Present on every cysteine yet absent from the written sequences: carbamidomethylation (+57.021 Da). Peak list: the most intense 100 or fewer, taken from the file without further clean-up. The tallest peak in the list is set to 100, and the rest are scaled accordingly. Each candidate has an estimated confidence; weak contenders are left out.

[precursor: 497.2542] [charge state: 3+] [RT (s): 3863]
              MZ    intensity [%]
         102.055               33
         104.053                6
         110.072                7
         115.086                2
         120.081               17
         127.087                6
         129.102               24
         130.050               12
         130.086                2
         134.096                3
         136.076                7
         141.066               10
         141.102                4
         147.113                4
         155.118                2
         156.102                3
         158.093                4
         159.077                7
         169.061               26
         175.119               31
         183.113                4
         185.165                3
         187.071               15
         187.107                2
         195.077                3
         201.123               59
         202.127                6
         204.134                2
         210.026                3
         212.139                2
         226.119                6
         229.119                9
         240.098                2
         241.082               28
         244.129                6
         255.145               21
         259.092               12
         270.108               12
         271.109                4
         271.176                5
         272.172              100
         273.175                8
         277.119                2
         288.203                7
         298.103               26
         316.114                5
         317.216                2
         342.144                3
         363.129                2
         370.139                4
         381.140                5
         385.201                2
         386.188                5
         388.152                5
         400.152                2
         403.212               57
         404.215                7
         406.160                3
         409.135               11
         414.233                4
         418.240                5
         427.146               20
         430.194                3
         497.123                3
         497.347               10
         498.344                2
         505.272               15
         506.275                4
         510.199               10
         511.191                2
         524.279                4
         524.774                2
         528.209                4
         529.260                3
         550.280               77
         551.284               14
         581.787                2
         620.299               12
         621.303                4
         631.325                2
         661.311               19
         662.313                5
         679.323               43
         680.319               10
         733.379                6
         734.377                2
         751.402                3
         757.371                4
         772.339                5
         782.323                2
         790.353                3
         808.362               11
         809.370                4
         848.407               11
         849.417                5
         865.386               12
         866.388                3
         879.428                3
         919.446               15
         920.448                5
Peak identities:
- y1, 175.119
- y4, 418.240
- y5, 505.272
- y6, 620.299
- y7, 733.379
- y8, 848.407
- y9, 919.446
- y10++, 524.279
- y11++, 581.787
- y12++, 631.325
- b2, 229.119
- b7, 757.371
- y1-NH3, 158.093
- a2, 201.123
- a2 isotope, 202.127
- y5 isotope, 506.275
- y6 isotope, 621.303
- y7 isotope, 734.377
- y8 isotope, 849.417
- y9 isotope, 920.448
Peptide candidates: {"DIVDKADIDSGSVR": "99%"}
Modified residues: none
Precursor error: -0.8 ppm
Share of listed intensity explained: 20%
Bond coverage: 10 of 13
Order not shown by the fragments: D1-I2, G11-V13

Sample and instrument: Organism of origin: Dreissena rostriformis bugensis. Recorded for this sample: material: digestive gland. Digested with trypsin. Acquisition instrument: Q Exactive HF-X.